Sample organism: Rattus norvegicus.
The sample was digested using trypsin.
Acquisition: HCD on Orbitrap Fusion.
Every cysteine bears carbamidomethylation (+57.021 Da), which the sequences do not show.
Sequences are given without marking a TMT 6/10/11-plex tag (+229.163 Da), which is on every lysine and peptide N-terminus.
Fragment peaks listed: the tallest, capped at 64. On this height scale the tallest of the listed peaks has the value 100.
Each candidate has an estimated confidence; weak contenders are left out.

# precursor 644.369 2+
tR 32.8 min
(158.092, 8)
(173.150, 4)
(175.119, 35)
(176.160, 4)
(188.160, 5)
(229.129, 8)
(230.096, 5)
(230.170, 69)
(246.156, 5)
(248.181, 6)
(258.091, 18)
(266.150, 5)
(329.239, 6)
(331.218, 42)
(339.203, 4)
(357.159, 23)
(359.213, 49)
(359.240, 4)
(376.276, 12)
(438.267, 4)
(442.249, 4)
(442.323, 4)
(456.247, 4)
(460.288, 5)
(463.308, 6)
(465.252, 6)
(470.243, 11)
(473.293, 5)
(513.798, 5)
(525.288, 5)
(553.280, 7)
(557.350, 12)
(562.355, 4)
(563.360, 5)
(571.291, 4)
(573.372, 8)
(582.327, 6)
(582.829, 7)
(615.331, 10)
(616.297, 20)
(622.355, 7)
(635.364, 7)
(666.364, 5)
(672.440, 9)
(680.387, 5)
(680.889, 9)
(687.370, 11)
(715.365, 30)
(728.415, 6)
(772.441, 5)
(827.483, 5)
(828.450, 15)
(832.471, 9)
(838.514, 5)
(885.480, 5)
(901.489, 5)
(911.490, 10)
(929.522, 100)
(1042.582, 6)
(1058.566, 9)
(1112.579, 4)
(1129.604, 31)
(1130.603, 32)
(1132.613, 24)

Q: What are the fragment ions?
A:
ion	m/z
y1-NH3	158.092
y1	175.119
y2-NH3	229.129
int PC-CO	230.096
tag ion	230.170
y2	246.156
int PC	258.091
a1	331.218
int PCV	357.159
b1	359.213
y3	359.240
y4	460.288
int PCVL	470.243
int PCVLT	571.291
y5	573.372
b3	616.297
precursor-H2O 2+	635.364
y6	672.440
a4	687.370
b4	715.365
b5	828.450
y7	832.471
b6-H2O	911.490
y8	929.522
b7	1042.582

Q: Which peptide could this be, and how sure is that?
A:
* EPCVLTLAR 99%

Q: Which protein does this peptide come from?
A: Inositol polyphosphate 5-phosphatase OCRL (Ocrl, D3ZGS3), residues 29 to 37.

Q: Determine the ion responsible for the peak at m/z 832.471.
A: The ion observed at m/z 832.471 is y7. It represents the last 7 residues (CVLTLAR), charge 1+.

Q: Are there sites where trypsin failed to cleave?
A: There are none.

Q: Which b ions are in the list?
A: b1, b3, b4, b5 and b7.